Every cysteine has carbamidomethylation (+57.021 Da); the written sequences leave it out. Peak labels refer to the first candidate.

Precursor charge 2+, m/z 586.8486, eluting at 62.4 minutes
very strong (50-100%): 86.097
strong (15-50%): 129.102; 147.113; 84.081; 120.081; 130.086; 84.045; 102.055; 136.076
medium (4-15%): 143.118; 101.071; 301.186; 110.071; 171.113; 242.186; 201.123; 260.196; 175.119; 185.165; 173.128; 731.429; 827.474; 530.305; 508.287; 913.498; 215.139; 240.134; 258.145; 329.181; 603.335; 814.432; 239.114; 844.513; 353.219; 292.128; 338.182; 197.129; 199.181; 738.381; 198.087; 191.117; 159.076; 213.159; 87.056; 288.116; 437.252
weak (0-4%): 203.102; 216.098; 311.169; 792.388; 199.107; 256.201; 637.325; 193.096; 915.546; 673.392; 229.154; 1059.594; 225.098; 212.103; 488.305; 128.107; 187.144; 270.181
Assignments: 147.113 -> y1, 260.196 -> y2, 488.305 -> y4, 603.335 -> y5, 731.429 -> y6, 844.513 -> y7, 915.546 -> y8, 1059.594 -> y10, 530.305 -> y10^2, 171.113 -> b2, 258.145 -> b3, 329.181 -> b4, 814.432 -> b8, 913.498 -> b9, 129.102 -> y1-H2O, 130.086 -> y1-NH3, 242.186 -> y2-H2O, 240.134 -> b3-H2O, 311.169 -> b4-H2O, 143.118 -> a2, 301.186 -> a4, 159.076 -> int. SA, 185.165 -> int. VL-CO, 198.087 -> int. GSA-H2O, 213.159 -> int. VL, 216.098 -> int. GSA, 84.045 -> E-H2O immonium, 84.081 -> K-NH3 immonium, 86.097 -> L/I immonium, 102.055 -> E immonium
Hits:
  LGSALKDEVLK (very high, 99%)
Modifications: none
Molecular formula: C52H93N13O17
Theoretical neutral mass: 1171.6812 Da
Mass error: +1.2 ppm
Explained intensity: 65%
Bonds covered: 10 of 10
From protein: Small ribosomal subunit protein uS5 (rps2, Q6NWC3)
Position in protein: 84-94
Stretches of unproven order: none

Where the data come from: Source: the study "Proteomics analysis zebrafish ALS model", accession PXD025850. The sample was prepared from Danio rerio. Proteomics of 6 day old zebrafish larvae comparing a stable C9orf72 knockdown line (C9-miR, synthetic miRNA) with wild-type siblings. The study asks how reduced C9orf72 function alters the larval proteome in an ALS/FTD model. Conditions of this sample: material: whole larvae; time: 6 days post fertilization. The enzyme used for digestion was trypsin. Source instrument: Q Exactive.